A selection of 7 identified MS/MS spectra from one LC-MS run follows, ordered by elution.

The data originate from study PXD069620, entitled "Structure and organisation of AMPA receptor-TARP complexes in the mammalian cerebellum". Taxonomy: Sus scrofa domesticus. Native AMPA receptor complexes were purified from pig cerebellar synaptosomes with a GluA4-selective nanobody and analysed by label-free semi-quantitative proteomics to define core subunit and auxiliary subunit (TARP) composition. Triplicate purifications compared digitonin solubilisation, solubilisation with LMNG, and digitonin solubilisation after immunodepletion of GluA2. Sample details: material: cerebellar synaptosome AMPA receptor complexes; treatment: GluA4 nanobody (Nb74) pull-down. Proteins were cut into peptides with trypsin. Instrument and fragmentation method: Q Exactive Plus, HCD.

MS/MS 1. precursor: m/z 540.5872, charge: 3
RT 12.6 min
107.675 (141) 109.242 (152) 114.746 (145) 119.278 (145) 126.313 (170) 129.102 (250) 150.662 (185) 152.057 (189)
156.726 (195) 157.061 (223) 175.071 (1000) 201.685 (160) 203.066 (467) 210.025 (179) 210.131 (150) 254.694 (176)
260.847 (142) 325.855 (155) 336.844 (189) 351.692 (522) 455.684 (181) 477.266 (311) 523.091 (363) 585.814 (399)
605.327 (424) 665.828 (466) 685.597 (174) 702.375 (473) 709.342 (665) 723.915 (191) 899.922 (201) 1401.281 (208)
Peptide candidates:
#1 DSSC[+57.0215]GRPGTPGAASTAK (0.90)
Interpreted peaks:
129.102 y1-18
175.071 a2
203.066 b2
351.692 y8^2
477.266 y5
585.814 y13^2
605.327 y7
665.828 y14^2
702.375 y8
709.342 y15^2

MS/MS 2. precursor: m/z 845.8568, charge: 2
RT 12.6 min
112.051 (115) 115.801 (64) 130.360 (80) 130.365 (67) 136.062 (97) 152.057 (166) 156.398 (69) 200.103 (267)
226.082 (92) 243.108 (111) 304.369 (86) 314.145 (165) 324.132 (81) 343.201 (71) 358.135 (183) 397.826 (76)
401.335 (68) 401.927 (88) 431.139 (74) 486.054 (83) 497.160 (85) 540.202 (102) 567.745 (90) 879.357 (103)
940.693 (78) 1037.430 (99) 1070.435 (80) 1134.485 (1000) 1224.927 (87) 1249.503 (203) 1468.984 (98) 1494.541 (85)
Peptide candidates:
#1 AQNQDPGTGETC[+57.0215]EGAR (0.90)
Interpreted peaks:
200.103 b2
243.108 internal-QN
314.145 b3
358.135 internal-NQD
540.202 b5-17
567.745 y11^2
879.357 y8
1037.430 y10
1134.485 y11
1249.503 y12

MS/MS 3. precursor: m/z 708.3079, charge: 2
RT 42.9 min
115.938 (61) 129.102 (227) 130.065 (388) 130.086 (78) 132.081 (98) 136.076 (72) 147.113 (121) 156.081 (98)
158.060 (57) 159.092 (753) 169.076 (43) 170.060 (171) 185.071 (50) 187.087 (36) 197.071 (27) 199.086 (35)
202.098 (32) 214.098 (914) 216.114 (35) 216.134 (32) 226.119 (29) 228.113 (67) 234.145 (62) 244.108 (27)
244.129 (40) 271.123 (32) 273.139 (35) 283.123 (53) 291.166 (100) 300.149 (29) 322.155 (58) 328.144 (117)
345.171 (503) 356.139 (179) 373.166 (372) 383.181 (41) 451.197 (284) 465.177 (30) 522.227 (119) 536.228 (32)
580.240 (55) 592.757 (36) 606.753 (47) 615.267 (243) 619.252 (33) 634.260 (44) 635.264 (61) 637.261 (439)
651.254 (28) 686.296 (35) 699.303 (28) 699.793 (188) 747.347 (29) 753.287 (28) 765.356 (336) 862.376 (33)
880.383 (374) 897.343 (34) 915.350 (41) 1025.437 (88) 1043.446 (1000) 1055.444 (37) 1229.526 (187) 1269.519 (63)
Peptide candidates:
#1 WWYDKGEC[+57.0215]GSK (0.99)
Interpreted peaks:
129.102 y1-18
130.086 y1-17
136.076 immonium Y
147.113 y1
159.092 immonium W
216.134 y2-18
234.145 y2
244.129 internal-DK
291.166 y3
345.171 a2
373.166 b2
383.181 y7^2
451.197 y4
465.177 internal-WYD
522.227 y9^2
536.228 b3
580.240 y5
606.753 y10-17^2
615.267 y10^2
619.252 y6-18
637.261 y6
651.254 b4
699.303 prec-18^2
699.793 prec-17^2
747.347 y7-18
765.356 y7
862.376 y8-18
880.383 y8
1025.437 y9-18
1043.446 y9
1229.526 y10

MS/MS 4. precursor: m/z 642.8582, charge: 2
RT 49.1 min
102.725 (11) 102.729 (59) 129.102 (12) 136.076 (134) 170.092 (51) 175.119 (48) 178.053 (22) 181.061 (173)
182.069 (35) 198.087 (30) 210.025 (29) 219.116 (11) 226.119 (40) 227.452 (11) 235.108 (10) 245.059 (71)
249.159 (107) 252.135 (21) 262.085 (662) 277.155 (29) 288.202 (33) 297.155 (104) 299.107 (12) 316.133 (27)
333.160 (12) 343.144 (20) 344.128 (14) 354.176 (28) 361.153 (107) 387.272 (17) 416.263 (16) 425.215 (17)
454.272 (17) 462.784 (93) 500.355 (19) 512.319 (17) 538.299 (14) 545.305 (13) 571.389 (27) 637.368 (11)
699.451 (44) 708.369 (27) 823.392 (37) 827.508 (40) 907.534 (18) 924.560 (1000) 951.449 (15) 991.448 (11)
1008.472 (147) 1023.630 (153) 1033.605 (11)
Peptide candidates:
#1 NM[+15.9949]VPQQALVIR (0.99)
Interpreted peaks:
175.119 y1
198.087 b2-64
226.119 internal-PQ
245.059 b2-17
262.085 b2
288.202 y2
297.155 b3-64
333.160 a3
343.144 b3-18
344.128 b3-17
354.176 internal-PQQ
361.153 b3
387.272 y3
425.215 internal-PQQA
454.272 y8-17^2
462.784 y8^2
500.355 y4
512.319 y9^2
538.299 internal-PQQAL
571.389 y5
637.368 internal-PQQALV
699.451 y6
827.508 y7
907.534 y8-17
924.560 y8
1023.630 y9

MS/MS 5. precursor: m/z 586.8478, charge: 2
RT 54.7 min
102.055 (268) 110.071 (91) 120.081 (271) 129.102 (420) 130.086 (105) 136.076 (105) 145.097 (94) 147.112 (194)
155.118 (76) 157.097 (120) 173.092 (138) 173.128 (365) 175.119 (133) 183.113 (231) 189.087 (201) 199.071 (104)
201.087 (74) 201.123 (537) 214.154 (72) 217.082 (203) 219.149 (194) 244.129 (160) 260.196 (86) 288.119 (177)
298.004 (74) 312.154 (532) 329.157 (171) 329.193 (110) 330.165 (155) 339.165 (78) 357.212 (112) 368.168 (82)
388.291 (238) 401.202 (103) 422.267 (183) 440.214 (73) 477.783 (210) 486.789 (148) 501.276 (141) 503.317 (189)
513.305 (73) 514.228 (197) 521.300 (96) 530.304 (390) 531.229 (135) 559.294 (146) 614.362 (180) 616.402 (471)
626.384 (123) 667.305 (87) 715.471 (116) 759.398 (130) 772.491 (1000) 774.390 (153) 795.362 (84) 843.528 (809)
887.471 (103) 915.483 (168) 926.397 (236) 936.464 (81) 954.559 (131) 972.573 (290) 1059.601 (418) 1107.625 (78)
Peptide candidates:
#1 LSEAGVLDKLK (0.99)
Interpreted peaks:
102.055 immonium E
129.102 y1-18
130.086 y1-17
147.112 y1
157.097 internal-GV
173.092 internal-EA-28
173.128 a2
183.113 b2-18
189.087 internal-SE-28
199.071 internal-SE-18
201.087 internal-EA
201.123 b2
217.082 internal-SE
244.129 internal-DK
260.196 y2
288.119 internal-SEA
312.154 b3-18
330.165 b3
357.212 internal-LDK
388.291 y3
401.202 b4
422.267 y8^2
440.214 b5-18
477.783 y9-18^2
486.789 y9^2
503.317 y4
521.300 y10-18^2
530.304 y10^2
616.402 y5
715.471 y6
772.491 y7
843.528 y8
954.559 y9-18
972.573 y9
1059.601 y10

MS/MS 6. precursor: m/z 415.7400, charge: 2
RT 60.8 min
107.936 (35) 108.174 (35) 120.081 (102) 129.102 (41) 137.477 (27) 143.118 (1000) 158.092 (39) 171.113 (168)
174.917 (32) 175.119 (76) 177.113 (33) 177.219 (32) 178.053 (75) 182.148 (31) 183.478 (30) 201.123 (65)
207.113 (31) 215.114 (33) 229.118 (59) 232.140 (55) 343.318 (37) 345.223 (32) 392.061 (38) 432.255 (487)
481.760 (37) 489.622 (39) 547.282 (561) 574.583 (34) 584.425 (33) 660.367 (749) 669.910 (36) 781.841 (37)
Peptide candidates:
#1 LGLDSLGR (0.99)
Interpreted peaks:
143.118 a2
158.092 y1-17
171.113 b2
175.119 y1
201.123 internal-SL
215.114 y2-17
229.118 internal-LD
232.140 y2
345.223 y3
432.255 y4
547.282 y5
660.367 y6

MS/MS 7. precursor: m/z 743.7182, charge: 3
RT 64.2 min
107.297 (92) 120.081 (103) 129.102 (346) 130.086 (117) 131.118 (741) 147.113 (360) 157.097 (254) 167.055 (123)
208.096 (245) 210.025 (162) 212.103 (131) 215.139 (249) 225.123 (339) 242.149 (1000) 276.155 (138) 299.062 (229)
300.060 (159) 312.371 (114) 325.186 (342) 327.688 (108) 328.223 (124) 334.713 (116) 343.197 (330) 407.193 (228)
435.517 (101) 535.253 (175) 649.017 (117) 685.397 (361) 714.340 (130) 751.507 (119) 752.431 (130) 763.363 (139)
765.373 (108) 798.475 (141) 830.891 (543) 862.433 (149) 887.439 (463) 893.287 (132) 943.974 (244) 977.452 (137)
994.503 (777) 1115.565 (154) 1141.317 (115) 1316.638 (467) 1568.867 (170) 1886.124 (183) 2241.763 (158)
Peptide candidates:
#1 LQTLISEQPNKDVVEQMEK (0.99)
Interpreted peaks:
129.102 y1-18
130.086 y1-17
147.113 y1
212.103 internal-PN
215.139 internal-TL
225.123 b2-17
242.149 b2
276.155 y2
325.186 b3-18
328.223 internal-TLI
343.197 b3
407.193 y3
535.253 y4
714.340 y12-17^2
763.363 y6
830.891 y14^2
862.433 y7
887.439 y15^2
943.974 y16^2
977.452 y8
994.503 y17^2
1316.638 y11